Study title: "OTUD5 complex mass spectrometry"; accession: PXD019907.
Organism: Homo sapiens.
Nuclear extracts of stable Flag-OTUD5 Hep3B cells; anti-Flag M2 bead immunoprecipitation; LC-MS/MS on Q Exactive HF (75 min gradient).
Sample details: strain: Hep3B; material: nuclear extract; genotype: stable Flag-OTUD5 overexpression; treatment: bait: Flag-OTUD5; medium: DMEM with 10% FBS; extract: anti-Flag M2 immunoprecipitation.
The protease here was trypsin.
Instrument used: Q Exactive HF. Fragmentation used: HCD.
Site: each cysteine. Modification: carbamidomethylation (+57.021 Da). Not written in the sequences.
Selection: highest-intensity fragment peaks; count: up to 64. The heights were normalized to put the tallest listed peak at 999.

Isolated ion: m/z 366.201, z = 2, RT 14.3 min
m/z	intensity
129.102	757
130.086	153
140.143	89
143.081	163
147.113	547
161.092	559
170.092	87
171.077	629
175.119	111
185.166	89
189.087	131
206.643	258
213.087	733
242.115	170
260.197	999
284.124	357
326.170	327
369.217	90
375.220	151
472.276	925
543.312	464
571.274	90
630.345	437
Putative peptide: TSAPDLK - high, 99%
Theoretical neutral mass: 730.3861 Da | Intensity explained: 88% | Protein's organism: Homo sapiens | Neutral mass: 730.387 Da | Peptide ends: one end was not made by the enzyme | Order taken from the database: none
Labelled peaks:
y1-H2O+: 129.102
y1-NH3+: 130.086
y1+: 147.113
a2+: 161.092
b2-H2O+: 171.077
b2+: 189.087
internal-PD: 213.087
b3-H2O+: 242.115
y2+: 260.197
internal-APD: 284.124
internal-PDL: 326.170
y3+: 375.220
y4+: 472.276
y5+: 543.312
y6+: 630.345